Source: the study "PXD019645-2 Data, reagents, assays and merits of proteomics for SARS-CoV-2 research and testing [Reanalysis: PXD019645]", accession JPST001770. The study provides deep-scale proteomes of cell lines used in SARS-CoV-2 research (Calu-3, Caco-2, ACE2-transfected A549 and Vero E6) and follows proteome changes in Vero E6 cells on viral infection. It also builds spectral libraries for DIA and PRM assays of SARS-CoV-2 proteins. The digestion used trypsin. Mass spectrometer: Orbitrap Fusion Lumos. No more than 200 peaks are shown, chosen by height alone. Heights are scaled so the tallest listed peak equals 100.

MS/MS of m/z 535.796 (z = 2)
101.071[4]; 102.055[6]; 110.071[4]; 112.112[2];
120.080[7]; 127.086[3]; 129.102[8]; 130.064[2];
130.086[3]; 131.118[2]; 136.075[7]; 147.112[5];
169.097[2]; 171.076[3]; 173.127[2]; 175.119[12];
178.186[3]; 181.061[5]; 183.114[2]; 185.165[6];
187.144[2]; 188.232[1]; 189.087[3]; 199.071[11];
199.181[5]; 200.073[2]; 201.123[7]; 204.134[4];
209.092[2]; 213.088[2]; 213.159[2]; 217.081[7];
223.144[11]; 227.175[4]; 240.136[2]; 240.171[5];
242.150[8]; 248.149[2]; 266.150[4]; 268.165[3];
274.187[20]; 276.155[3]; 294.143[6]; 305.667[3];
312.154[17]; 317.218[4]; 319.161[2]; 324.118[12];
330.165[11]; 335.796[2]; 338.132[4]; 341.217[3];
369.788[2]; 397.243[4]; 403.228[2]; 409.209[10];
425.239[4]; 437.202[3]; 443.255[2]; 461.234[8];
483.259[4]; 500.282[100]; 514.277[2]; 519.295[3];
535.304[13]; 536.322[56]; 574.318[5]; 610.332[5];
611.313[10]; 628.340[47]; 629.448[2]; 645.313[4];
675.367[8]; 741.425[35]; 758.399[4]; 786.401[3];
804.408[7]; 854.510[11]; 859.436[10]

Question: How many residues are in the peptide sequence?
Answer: Its length is 9 residues.

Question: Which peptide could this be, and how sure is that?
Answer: ESLLQPEVR (prob. 99%)

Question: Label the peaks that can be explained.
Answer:
ion	m/z
imm Q	101.071
a1	102.055
int(SL-CO)	173.127
y1	175.119
int(SL-H2O)	183.114
a2	189.087
b2-H2O	199.071
int(LL-CO)	199.181
b2-H2O+i	200.073
int(SL)	201.123
b2	217.081
int(LL)	227.175
int(LQ)	242.150
y2	274.187
y5-H2O(2+)	305.667
b3-H2O	312.154
b3	330.165
y3	403.228
b4-H2O	425.239
y4-NH3	483.259
y4	500.282
y5-H2O	610.332
y5-NH3	611.313
y5	628.340
y6	741.425
y7	854.510

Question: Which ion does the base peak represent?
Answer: m/z 500.282 represents y4, namely the last 4 residues (PEVR), charge 1+.

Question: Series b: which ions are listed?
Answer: b2 and b3.